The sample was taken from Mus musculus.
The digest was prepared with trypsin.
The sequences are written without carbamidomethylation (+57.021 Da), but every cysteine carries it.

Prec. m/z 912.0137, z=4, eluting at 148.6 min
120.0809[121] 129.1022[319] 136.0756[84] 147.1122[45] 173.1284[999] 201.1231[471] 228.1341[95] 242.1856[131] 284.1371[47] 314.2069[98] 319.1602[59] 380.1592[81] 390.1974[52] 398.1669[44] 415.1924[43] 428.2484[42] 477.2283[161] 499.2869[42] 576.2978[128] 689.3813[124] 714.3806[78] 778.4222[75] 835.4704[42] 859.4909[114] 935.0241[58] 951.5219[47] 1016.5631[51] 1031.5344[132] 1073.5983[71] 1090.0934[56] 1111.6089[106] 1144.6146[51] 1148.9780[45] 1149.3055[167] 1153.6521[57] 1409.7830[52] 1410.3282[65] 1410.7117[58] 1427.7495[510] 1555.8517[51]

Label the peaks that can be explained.
147.1122 = y1, 319.1602 = y3, 390.1974 = y4, 477.2283 = y5, 576.2978 = y6, 689.3813 = y7, 859.4909 = y9, 1031.5344 = y11, 1144.6146 = y12, 1427.7495 = y14, 714.3806 = y14++, 1555.8517 = y15, 778.4222 = y15++, 935.0241 = y18++, 1016.5631 = y19++, 1090.0934 = y20++, 1409.7830 = y26++, 1148.9780 = y33+++, 201.1231 = b2, 314.2069 = b3, 428.2484 = b4, 499.2869 = b5, 129.1022 = y1-H2O, 1410.7117 = y14-NH3, 173.1284 = a2, 228.1341 = internal LN, 242.1856 = internal LK, 284.1371 = internal PW, 380.1592 = internal FYS-H2O, 398.1669 = internal FYS, 120.0809 = Imm-F, 136.0756 = Imm-Y, 1149.3055 = y33+++ 13C

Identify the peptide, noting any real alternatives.
SILNASAAVALKDVIFYSILKPWLGDGLLVSAGDK
Match probability: 0.99